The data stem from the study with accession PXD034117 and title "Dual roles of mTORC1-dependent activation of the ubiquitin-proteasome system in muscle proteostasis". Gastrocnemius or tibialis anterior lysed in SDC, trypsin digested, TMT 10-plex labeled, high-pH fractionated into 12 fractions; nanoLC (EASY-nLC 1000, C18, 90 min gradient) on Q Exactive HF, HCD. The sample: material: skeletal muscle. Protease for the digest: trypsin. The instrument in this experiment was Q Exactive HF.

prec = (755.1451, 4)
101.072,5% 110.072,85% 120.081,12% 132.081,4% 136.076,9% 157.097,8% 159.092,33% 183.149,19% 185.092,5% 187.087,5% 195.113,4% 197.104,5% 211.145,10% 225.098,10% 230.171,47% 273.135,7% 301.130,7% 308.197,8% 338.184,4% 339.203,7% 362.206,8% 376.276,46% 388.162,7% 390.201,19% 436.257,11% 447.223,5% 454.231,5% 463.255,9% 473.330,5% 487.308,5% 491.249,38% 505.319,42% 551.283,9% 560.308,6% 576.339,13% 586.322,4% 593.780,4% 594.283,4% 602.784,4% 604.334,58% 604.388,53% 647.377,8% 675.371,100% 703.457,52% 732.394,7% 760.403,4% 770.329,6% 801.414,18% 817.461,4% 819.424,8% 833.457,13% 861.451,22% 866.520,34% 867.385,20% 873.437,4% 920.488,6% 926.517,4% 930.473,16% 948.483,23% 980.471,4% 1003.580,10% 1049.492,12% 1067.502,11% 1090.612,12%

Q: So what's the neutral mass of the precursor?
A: The expression (m/z − 1.00728) × 4 evaluates to 3016.551 Da.

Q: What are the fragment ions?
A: y1 +K[+229.1629] 376.276; y2 +E 505.319; y3 +V 604.388; y4 +V 703.457; y5 +Y 866.520; y6 +H 1003.580; y7 +S 1090.612; y12++ 760.403; b1 +[+229.1629]-C[+57.0215] 390.201; b2 +T 491.249; b3 +L 604.334; b4 +A 675.371; b5 +W 861.451; b6 +S 948.483; y2-H2O 487.308; y14-NH3++ 873.437; b3-H2O 586.322; b6-H2O 930.473; a1 362.206; a2 463.255; a3 576.339; a4 647.377; a5 833.457; a6 920.488; internal-SP-CO 157.097; internal-PL-CO 183.149; internal-SP 185.092; internal-PP 195.113; internal-SH-CO 197.104; internal-PL 211.145; internal-SH 225.098; internal-HY-CO 273.135; internal-HY 301.130; internal-PPL 308.197; internal-ISH 338.184; internal-PLQ 339.203; internal-SHY 388.162; internal-PPLQ 436.257; internal-PLQD 454.231; internal-PPLQD 551.283; imm(Q) 101.072; imm(H) 110.072; imm(Y) 136.076; imm(W) 159.092; whole tag 230.171

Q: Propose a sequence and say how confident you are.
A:
- [+229.1629]-C[+57.0215]TLAWSPPLQDGGSDISHYVVEK[+229.1629] | very strong, 99%

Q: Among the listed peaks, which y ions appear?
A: y1, y2, y3, y4, y5, y6, y7 and y12.